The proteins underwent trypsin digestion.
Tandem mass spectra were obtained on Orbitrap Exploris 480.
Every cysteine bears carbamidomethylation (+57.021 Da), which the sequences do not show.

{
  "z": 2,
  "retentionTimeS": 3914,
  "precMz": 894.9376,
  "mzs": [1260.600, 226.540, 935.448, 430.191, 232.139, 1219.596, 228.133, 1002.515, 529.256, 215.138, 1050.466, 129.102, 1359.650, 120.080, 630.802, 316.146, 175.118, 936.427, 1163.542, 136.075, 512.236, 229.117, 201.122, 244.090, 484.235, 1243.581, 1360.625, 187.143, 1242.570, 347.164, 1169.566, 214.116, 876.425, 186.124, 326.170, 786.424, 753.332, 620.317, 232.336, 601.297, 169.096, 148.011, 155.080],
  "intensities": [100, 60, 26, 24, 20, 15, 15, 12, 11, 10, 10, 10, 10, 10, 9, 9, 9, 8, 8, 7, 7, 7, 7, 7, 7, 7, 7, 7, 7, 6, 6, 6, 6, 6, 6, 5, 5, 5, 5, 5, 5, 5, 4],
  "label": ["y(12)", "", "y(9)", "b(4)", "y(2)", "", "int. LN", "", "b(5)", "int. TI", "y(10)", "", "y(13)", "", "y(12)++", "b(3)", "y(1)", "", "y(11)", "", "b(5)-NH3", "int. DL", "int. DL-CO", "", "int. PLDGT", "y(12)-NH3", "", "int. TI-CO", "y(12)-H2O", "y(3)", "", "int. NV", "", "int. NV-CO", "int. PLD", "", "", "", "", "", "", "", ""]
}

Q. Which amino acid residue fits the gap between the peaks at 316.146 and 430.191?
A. Here the gap is 114.045, a match for asparagine (N) with its residue mass of 114.043.

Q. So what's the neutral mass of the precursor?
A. It is 1787.861 Da, since (m/z − 1.00728) × 2 gives that value.

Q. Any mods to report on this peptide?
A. No, nothing to report.

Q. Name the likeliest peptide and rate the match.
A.
1. SDLNVPLDGTTITDDGR, probability 0.99

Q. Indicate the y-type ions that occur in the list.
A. y1, y2, y3, y9, y10, y11, y12 and y13.

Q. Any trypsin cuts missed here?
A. None.